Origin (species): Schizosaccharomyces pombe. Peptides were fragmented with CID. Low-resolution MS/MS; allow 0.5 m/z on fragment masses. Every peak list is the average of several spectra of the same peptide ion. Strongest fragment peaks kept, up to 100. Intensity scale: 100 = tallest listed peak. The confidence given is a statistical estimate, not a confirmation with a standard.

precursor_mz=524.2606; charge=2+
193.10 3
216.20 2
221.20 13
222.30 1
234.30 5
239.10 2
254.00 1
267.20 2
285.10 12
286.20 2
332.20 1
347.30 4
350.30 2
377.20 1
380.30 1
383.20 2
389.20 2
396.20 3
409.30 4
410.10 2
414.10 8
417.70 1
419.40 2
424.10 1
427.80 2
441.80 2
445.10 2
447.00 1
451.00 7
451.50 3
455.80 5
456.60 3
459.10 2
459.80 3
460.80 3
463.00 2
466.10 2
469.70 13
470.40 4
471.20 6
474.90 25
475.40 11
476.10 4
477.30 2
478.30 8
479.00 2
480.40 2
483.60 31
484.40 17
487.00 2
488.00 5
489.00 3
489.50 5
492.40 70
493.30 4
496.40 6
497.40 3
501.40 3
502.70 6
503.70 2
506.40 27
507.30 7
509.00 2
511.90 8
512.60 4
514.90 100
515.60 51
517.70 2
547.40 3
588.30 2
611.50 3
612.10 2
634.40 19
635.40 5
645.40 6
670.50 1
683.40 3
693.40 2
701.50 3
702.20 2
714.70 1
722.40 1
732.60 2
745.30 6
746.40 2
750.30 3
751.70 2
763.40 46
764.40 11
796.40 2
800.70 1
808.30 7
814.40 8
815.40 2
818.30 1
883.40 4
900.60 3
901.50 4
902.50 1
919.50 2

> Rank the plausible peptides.
- M(ox)HESSLLSK	very strong, 99%

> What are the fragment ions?
514.90 parent-H2O++; 763.40 y7+; 634.40 y6+; 285.10 b2+; 764.40 y7+ 13C; 814.40 b7+; 414.10 b3+; 635.40 y6+ 13C; 901.50 b8+; 347.30 y3+; 547.40 y5+; 396.20 b3-H2O+; 815.40 b7+ 13C; 796.40 b7-H2O+; 902.50 b8+ 13C

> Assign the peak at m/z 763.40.
The signal at m/z 763.40 is annotated y7+: the last 7 residues (ESSLLSK), charge 1+.

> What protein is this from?
NASP-related protein sim3 (sim3, Q9USQ4), residues 340 to 348.